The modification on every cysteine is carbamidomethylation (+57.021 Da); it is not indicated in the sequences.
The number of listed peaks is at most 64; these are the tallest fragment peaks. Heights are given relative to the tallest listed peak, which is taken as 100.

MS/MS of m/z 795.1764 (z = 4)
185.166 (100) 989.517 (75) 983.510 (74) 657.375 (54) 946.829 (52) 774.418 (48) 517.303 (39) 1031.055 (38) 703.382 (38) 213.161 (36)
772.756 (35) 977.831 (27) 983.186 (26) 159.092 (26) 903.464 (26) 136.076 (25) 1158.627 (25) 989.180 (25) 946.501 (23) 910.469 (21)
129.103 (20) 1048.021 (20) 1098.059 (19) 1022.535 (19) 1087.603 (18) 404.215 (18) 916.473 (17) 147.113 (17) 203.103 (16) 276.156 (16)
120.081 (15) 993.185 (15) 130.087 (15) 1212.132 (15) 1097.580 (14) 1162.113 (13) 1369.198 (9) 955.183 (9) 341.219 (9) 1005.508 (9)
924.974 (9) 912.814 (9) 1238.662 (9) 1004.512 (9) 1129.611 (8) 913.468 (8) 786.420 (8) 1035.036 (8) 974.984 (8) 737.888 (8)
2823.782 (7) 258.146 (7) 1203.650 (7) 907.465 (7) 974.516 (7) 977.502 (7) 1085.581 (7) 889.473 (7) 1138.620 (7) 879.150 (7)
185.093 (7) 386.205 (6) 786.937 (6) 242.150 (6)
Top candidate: LVQTAELTKVFEIRTTDDLTEAWLQEK [very strong, 99%]
Chemical formula: C142H229N35O47; Monoisotopic mass: 3176.6605 Da; Mass error: +5.0 ppm; Protein: Glia maturation factor gamma (GMFG, O60234); Residues whose order the peaks leave open: L1-V2, A5-L7, T8-V10, F11-D18
Fragment annotation:
120.081 Imm-F
129.103 y1-H2O
130.087 y1-NH3
147.113 y1
159.092 Imm-W
185.093 int. TT-H2O
185.166 a2
203.103 int. TT
213.161 b2
242.150 int. LQ
258.146 y2-H2O
276.156 y2
341.219 b3
386.205 y3-H2O
404.215 y3
517.303 y4
703.382 y5
774.418 y6
903.464 y7
912.814 y23+++
946.501 y24+++
946.829 y24+++ isotope
989.180 y25+++
989.517 y25+++ isotope
1004.512 y8
1005.508 y8 isotope
1022.535 b18-NH3++
1031.055 b18++
1048.021 y17++
1087.603 b19++
1129.611 b20-NH3++
1212.132 y20++

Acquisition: The sample was sourced from Homo sapiens. Digestion was done with trypsin. Frag. method: HCD.